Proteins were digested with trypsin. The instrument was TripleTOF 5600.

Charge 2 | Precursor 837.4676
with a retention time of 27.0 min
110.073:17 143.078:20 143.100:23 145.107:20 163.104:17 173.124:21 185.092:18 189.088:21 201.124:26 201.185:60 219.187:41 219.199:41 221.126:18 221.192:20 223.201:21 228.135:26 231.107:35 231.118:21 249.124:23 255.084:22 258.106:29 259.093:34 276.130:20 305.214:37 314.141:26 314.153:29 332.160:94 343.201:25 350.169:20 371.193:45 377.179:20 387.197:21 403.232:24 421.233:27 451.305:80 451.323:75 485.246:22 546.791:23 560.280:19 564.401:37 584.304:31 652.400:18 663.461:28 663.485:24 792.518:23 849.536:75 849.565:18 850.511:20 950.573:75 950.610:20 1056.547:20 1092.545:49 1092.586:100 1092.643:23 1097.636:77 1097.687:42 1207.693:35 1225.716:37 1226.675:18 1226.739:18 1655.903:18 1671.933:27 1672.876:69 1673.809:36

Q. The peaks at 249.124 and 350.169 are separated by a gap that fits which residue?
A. Gap: 101.045 | Match: threonine (T) | Residue mass: 101.048

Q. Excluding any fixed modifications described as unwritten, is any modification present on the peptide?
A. The answer is yes: an iTRAQ 8-plex tag on K12.

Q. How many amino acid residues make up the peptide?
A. The peptide has 12 residues.

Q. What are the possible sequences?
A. {"FTTVQFTGEVLK(+304.21)": "secure, 99%"}

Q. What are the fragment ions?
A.
221.126 → a2
249.124 → b2
305.214 → whole tag
332.160 → b3-H2O
350.169 → b3
377.179 → QFT internal
451.323 → y1
560.280 → b5-NH3
564.401 → y2
663.461 → y3
792.518 → y4
849.536 → y5
950.573 → y6
1092.545 → b10-H2O
1097.636 → y7
1207.693 → y8-H2O
1225.716 → y8

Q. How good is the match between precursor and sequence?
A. theoretical_mz=837.4744; error=-8.1 ppm.

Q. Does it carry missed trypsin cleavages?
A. It has none.

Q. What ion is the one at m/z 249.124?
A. The peak at m/z 249.124 is b2: the first 2 residues (FT), charge 1+.